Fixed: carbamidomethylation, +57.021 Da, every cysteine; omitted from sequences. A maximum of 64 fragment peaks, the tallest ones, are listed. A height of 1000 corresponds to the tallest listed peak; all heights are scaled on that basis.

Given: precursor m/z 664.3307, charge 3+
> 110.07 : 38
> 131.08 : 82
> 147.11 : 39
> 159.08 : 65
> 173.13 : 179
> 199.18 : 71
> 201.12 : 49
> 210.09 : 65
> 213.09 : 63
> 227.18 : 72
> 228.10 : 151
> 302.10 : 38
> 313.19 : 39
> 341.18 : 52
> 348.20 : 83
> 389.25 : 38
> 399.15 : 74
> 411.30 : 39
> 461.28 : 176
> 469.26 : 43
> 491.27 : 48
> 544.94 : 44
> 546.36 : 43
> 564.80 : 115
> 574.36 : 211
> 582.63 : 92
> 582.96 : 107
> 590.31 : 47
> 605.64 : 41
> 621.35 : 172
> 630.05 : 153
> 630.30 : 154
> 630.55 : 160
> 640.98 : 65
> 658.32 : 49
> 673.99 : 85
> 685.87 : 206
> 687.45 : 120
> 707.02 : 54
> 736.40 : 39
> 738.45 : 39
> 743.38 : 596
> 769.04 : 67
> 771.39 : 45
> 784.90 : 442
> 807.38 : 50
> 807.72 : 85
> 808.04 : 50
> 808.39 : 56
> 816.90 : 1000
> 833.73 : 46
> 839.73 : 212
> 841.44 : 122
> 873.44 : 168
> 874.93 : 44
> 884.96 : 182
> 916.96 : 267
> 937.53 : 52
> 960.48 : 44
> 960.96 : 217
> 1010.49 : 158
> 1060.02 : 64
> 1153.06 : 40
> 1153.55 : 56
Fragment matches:
816.90 → y12 2+
743.38 → y11 2+
784.90 → y12-CH4SO 2+
916.96 → y14 2+
685.87 → y10 2+
884.96 → y14-CH4SO 2+
173.13 → int. SI-CO
621.35 → y9 2+
873.44 → y13 2+
228.10 → b3-H2O
841.44 → y13-CH4SO 2+
564.80 → y8 2+
582.96 → y13 3+ iso1
582.63 → y13 3+
131.08 → a2
159.08 → b2
808.39 → y12-NH3 2+
341.18 → b4-H2O
658.32 → prec-H2O 3+
201.12 → int. SI
491.27 → y7 2+
960.48 → y15 2+
738.45 → y5
Best candidate: ASSIM[Oxidation]DELFQDRFFLR (99%)
Precursor error: +4.2 ppm; Order taken from the database: Q10-D11, R12-R16

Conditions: Cleaved with trypsin. Tandem mass spectra were obtained on Orbitrap Fusion Lumos by means of HCD fragmentation.